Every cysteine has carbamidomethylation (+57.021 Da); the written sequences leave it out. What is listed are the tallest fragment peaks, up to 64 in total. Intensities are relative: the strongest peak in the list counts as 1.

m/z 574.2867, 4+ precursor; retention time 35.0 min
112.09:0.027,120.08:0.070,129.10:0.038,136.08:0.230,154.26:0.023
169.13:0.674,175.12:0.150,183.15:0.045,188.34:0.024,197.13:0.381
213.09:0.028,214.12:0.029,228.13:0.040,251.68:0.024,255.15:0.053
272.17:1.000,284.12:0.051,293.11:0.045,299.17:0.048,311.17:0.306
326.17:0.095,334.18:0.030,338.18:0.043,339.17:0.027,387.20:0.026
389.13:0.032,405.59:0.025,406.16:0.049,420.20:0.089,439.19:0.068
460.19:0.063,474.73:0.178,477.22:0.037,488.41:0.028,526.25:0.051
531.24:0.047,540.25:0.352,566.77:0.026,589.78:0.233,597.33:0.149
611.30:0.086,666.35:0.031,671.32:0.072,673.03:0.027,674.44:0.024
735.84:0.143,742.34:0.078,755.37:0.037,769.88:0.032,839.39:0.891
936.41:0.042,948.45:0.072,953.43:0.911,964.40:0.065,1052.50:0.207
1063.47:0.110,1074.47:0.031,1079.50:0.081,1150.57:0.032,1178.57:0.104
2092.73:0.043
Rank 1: [Delta:H(2)C(2)]-EGALHREEMVYELNPLDPR, probability 0.70
Peak identities:
175.12  y1
272.17  y2
387.20  y3
597.33  y5
299.17  y5(2+)
213.09  b2
284.12  b3
948.45  b8
474.73  b8(2+)
1079.50  b9
540.25  b9(2+)
1178.57  b10
589.78  b10(2+)
671.32  b11(2+)
735.84  b12(2+)
255.15  y2-NH3
531.24  b9-H2O(2+)
1150.57  a10
326.17  internal PLD
112.09  R-NH3 immonium
136.08  Y immonium

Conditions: For digestion, trypsin was used. Acquired on Q Exactive.